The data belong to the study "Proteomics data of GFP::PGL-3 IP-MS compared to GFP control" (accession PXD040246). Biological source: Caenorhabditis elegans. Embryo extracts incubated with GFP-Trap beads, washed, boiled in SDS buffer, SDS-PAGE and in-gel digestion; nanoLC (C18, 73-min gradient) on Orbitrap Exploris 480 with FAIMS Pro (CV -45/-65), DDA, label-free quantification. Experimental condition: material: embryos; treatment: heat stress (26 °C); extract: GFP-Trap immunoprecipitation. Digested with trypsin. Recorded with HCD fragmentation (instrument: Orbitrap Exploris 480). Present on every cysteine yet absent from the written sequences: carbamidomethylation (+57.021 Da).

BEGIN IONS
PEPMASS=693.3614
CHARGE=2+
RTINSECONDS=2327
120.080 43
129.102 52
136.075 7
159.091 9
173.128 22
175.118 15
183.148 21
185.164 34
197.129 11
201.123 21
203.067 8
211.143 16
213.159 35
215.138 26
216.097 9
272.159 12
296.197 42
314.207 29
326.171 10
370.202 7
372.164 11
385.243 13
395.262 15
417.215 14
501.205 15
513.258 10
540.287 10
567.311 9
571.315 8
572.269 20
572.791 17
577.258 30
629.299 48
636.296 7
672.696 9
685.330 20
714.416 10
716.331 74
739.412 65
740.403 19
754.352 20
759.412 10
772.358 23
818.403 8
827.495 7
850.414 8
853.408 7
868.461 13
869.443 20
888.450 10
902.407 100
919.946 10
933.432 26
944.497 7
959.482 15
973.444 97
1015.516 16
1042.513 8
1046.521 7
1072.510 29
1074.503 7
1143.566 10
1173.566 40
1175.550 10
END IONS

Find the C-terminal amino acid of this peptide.
Arginine, written R.

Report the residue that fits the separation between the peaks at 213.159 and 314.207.
Observed 101.048, residue mass 101.048, matched to threonine (T).

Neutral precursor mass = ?
Computed: 1384.708 Da. Method: (m/z − 1.00728) × 2.

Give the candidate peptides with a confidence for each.
VLTVAWSPDNQR (99%)

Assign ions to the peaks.
175.118	y1+ +R
417.215	y3+ +NQ
629.299	y5+ +PD
716.331	y6+ +S
902.407	y7+ +W
973.444	y8+ +A
1072.510	y9+ +V
1173.566	y10+ +T
213.159	b2+ +VL
314.207	b3+ +T
296.197	b3-H2O+
395.262	b4-H2O+
739.412	b7-H2O+
185.164	a2+
173.128	internal TV-CO
197.129	internal LT-H2O
201.123	internal TV
215.138	internal LT
272.159	internal TVA
385.243	internal LTVA
159.091	imm(W)

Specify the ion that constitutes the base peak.
The m/z 902.407 peak is y7+, meaning the last 7 residues (WSPDNQR), charge 1+.

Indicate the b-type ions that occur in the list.
b2 and b3.